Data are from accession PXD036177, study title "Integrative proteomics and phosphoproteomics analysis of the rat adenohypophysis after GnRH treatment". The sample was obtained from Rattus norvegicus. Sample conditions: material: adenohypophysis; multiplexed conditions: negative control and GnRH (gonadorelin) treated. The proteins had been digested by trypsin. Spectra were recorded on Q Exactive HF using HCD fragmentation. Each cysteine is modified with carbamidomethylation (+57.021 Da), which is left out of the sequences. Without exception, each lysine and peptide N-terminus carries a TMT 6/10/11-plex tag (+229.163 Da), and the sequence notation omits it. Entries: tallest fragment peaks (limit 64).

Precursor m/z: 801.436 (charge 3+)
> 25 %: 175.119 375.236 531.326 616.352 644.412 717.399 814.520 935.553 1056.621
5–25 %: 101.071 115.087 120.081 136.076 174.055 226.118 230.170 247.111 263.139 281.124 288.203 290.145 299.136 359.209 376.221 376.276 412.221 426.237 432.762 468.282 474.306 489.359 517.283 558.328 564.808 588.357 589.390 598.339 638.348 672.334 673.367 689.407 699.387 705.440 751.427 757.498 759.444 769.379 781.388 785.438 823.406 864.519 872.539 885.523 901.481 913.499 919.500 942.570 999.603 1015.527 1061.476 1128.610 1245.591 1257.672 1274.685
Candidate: EASVTPSNLW[+31.9898]GGQGLLGVSIR
How sure: fairly high
Bonds covered: 18 of 20; Species: Rattus norvegicus; Order not fixed by the main ion series: A2-S3, P6-S7
Annotated peaks: Imm-Q = 101.071; y1 = 175.119; tag ion = 230.170; internal-PSN-H2O = 281.124; y2 = 288.203; internal-PSN = 299.136; b1 = 359.209; y3 = 375.236; internal-PSNL = 412.221; y4 = 474.306; b3 = 517.283; y5 = 531.326; a4 = 588.357; b4-H2O = 598.339; b4 = 616.352; y6 = 644.412; a5 = 689.407; b5-H2O = 699.387; b5 = 717.399; y7 = 757.498; y8 = 814.520; b7 = 901.481; y9 = 942.570; y10 = 999.603; b8 = 1015.527; y11 = 1056.621; b9 = 1128.610; y12-NH3 = 1257.672; y12 = 1274.685